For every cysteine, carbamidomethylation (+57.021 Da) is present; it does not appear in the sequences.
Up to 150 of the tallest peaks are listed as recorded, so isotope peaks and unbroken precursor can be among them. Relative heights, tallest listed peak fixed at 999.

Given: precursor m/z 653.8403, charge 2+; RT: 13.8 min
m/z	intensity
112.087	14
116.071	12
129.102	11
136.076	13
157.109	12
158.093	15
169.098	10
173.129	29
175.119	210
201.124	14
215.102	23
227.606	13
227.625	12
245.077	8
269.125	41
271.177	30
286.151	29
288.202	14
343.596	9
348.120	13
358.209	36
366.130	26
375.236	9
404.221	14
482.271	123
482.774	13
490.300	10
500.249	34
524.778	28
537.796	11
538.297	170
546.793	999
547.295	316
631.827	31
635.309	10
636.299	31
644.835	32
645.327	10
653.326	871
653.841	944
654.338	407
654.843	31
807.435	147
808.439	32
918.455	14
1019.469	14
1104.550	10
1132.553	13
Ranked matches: {"VDERPGYTTIR": 0.99}
PTMs: none | Molecular formula: C56H91N17O19 | Calculated monoisotopic mass: 1305.6677 Da | Precursor mass error: -1.3 ppm | Share of listed intensity explained: 71% | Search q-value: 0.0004 | Protein match: prolyl oligopeptidase (pep, Q1DAS8) | Location: 195-205 | Taxon: Myxococcus xanthus | Order not shown by the fragments: V1-D2, P5-Y7
Annotated peaks:
y1	175.119
y2	288.202
y4	490.300
y7	807.435
y7^2+	404.221
y8^2+	482.271
y9^2+	546.793
b2	215.102
b4	500.249
b9	1019.469
b10	1132.553
y1-H2O	157.109
y1-NH3	158.093
y2-NH3	271.177
p-H2O^2+	644.835
p-NH3^2+	645.327
p^2+	653.841
int DE	245.077
int ER	286.151
immonium R-NH3	112.087
immonium Y	136.076
y8^2+ isotope	482.774
y9^2+ isotope	547.295
p^2+ isotope	654.338
p^2+ 2nd isotope	654.843
y7 isotope	808.439

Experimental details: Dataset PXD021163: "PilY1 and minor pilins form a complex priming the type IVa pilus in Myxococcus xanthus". Sampled organism(s): Myxococcus xanthus DK 1622. Conditions of this sample: strain: DK1622 derivative. The protease used was trypsin. Run on Q Exactive.